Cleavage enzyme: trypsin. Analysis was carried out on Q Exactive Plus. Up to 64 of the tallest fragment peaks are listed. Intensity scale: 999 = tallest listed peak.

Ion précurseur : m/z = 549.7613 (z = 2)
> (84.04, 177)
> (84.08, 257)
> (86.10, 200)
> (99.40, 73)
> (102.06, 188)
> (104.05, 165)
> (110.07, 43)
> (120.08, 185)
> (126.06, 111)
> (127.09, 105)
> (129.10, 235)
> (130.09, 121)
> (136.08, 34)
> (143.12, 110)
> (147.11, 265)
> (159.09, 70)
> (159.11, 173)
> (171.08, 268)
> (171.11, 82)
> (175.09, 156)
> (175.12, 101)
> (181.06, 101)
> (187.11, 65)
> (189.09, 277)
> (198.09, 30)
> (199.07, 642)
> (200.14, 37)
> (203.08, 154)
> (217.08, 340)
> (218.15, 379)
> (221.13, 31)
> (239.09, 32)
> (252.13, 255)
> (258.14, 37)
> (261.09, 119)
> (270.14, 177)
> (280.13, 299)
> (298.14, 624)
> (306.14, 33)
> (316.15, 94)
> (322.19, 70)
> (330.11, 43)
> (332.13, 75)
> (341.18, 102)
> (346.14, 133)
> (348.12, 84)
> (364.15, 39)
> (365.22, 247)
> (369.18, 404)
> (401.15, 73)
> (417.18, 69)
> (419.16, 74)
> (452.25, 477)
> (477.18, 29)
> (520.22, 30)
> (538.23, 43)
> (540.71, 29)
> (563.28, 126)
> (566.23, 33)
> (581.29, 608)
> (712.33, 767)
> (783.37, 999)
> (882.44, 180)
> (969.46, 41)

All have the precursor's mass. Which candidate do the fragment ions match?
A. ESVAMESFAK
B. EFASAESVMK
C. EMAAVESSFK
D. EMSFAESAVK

Answer: A
Matched b and y ions: 11 for A, 2 for B, 4 for C and 5 for D.

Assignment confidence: 99%
Labelled peaks: immonium E-H2O (84.04); immonium K-NH3 (84.08); a1 (102.06); immonium M (104.05); immonium F (120.08); y1-H2O (129.10); y1-NH3 (130.09); internal-VA-CO (143.12); y1 (147.11); internal-SV-CO (159.11); internal-VA (171.11); internal-AM-CO (175.09); internal-SV (187.11); a2 (189.09); b2-H2O (199.07); y2-H2O (200.14); internal-AM (203.08); b2 (217.08); y2 (218.15); internal-SVA (258.14); internal-ME (261.09); b3-H2O (298.14); b3 (316.15); internal-MES-H2O (330.11); internal-AME (332.13); internal-ESF-H2O (346.14); internal-MES (348.12); internal-ESF (364.15); y3 (365.22); b4-H2O (369.18); y4 (452.25); y5-H2O (563.28); y5 (581.29); y6 (712.33); y7 (783.37); y8 (882.44); y9 (969.46)